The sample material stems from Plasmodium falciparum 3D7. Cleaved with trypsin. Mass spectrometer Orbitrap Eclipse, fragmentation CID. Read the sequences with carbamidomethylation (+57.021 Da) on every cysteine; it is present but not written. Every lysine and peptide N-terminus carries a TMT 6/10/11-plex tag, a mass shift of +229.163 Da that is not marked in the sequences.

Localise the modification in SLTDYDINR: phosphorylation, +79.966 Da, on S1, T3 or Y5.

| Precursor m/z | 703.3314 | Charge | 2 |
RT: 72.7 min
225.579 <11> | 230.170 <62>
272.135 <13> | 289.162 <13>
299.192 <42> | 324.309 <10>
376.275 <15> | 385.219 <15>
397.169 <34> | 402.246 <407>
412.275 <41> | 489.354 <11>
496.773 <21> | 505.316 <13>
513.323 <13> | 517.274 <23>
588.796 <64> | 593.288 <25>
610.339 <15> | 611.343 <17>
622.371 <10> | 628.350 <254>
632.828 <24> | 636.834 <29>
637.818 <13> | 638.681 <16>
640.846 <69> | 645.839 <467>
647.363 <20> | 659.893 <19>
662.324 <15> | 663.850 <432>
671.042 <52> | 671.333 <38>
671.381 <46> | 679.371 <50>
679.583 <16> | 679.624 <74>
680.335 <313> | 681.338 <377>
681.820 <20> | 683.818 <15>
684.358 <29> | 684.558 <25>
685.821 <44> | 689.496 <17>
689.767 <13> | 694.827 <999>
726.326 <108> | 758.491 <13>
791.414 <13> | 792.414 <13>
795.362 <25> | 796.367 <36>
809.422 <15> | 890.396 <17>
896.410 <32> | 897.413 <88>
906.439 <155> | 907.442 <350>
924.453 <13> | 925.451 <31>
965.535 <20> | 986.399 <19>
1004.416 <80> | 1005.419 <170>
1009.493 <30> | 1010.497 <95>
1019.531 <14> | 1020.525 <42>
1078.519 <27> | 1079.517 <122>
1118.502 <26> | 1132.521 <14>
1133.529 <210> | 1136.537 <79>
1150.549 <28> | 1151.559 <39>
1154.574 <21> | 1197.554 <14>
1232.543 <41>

b1 at 397.169, y7 at 896.410 and y8 at 1009.493 can be explained by S1 but not by T3. b1 at 397.169, y5 at 680.335 and b4 at 726.326: consistent with S1, not with Y5. S[+79.9663]LTDYDINR, with S1 as the site.

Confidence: very high, 99%
Annotation:
- 230.170: cleaved tag
- 272.135: y2-NH3
- 289.162: y2
- 385.219: y3-NH3
- 397.169: b1
- 402.246: y3
- 412.275: b2-H3PO4
- 513.323: b3-H3PO4
- 517.274: y4
- 593.288: b3-H2O
- 628.350: b4-H3PO4
- 662.324: y5-H2O
- 680.335: y5
- 726.326: b4
- 791.414: b5-H3PO4
- 795.362: y6
- 896.410: y7
- 906.439: b6-H3PO4
- 986.399: b6-H2O
- 1004.416: b6
- 1009.493: y8
- 1019.531: b7-H3PO4